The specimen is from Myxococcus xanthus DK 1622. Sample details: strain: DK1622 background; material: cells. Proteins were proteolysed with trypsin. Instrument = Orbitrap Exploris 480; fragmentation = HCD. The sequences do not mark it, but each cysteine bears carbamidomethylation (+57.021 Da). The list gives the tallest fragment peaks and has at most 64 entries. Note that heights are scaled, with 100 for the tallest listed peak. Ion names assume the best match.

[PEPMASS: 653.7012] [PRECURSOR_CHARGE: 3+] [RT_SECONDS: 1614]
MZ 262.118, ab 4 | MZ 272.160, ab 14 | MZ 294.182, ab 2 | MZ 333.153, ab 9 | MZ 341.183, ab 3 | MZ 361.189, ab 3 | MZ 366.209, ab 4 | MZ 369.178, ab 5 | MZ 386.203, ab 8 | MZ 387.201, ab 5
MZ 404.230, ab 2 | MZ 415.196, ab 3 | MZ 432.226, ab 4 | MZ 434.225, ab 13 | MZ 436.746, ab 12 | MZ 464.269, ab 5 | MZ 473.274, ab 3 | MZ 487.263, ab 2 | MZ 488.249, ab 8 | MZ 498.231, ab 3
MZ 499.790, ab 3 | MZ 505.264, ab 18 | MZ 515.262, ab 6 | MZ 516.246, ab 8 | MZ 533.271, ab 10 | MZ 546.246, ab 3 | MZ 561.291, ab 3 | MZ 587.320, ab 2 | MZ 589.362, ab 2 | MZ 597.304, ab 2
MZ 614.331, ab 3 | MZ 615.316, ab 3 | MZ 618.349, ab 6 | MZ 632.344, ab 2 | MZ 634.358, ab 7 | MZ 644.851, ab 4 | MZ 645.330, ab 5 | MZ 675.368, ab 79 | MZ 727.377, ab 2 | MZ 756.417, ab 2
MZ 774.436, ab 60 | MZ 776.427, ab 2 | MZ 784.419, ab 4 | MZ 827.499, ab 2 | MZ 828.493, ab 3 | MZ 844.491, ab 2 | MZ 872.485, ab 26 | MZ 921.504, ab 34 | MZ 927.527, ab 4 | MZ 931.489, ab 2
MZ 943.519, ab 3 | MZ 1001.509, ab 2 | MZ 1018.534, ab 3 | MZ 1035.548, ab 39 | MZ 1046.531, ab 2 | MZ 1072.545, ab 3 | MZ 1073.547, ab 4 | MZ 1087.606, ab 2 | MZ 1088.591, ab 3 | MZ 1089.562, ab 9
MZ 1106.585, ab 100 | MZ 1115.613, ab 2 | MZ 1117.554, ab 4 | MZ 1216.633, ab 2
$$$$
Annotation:
ion	m/z
y(5)	589.362
y(8) +PGE	872.485
y(8)^2+	436.746
y(9) +A	943.519
y(11) +TA	1115.613
b(6)	634.358
b(7)^2+ +P	366.209
b(8) +I	844.491
b(9)^2+ +T	473.274
b(11) +AA	1087.606
b(9)-18	927.527
b(9)-18^2+	464.269
b(10)-18^2+	499.790
b(15)-18^2+	727.377
Proposed peptide: KVTASFPITAAPGETVTLR [90%]
Modified residues: none; Precursor error: -1.0 ppm; Cleavages seen: 7 of 18; Source protein: Membrane protein insertase YidC (yidC, Q1CVG1); Species: Myxococcus xanthus; Precursor neutral mass: 1958.082 Da
Further peaks fit a co-eluting peptide: TVANFVGLATGEK, charge 2, m/z 653.86; its peaks: b(3) 272.160, b(4) 386.203, y(4) 434.225, y(5) 505.264, b(5) 533.271, y(6) 618.349, b(6) 632.344, y(7) 675.368, y(8) 774.436, y(9) 921.504, y(10) 1035.548, y(11) 1106.585